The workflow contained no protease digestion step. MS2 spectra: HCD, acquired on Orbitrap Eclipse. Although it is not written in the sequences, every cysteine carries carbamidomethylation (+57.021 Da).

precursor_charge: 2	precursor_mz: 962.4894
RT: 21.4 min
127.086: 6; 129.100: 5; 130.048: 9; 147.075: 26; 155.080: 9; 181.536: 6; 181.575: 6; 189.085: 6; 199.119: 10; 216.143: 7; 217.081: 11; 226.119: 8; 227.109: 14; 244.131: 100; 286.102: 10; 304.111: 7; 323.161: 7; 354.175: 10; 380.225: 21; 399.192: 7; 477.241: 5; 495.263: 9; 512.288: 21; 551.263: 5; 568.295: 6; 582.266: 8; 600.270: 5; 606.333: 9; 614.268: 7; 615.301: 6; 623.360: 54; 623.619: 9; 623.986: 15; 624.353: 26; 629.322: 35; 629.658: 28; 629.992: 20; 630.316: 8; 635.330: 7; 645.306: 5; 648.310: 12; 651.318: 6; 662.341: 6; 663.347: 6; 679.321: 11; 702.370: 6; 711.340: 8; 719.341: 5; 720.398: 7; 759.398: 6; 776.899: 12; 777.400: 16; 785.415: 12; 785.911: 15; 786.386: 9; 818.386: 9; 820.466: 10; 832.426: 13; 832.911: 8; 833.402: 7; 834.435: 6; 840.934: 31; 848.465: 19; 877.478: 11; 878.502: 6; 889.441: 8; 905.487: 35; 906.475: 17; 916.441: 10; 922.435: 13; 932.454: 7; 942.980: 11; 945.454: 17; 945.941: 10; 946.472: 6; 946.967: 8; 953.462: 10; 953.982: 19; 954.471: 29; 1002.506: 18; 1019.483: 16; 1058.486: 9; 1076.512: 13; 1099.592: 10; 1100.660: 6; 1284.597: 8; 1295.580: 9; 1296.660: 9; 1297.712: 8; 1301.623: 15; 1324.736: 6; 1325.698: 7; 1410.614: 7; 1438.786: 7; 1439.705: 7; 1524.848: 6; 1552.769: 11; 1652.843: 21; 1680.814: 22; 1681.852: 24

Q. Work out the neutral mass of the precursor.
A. With 1.00728 as the proton mass, (m/z − 1.00728) × 2 = 1922.964 Da.

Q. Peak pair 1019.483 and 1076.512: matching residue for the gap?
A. gap=57.029; residue=glycine (G); residue mass=57.021

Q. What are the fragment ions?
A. 147.075 [y1 +Q], 244.131 [y2 +P], 600.270 [y6], 922.435 [y9 +PPQ], 1019.483 [y10 +P], 1076.512 [y11 +G], 1301.623 [y13 +PQ], 1680.814 [y17], 495.263 [b5], 623.360 [b6 +K], 720.398 [b7 +P], 848.465 [b8 +Q], 905.487 [b9 +G], 1099.592 [b11 +PP], 1552.769 [b16], 776.899 [b16²⁺], 840.934 [b17²⁺ +Q], 889.441 [b18²⁺ +P], 130.048 [y1-NH3], 226.119 [y2-H2O], 354.175 [y3-H2O], 1284.597 [y13-NH3], 227.109 [b2-NH3], 606.333 [b6-NH3], 832.426 [b17-NH3²⁺], 216.143 [a2], 953.462 [p-H2O²⁺], 953.982 [p-NH3²⁺], 380.225 [internal PPGK], 477.241 [internal PQGPP], 777.400 [b16²⁺ isotope]

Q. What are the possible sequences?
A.
  RSPPGKPQGPPPQGGNQPQ (99%)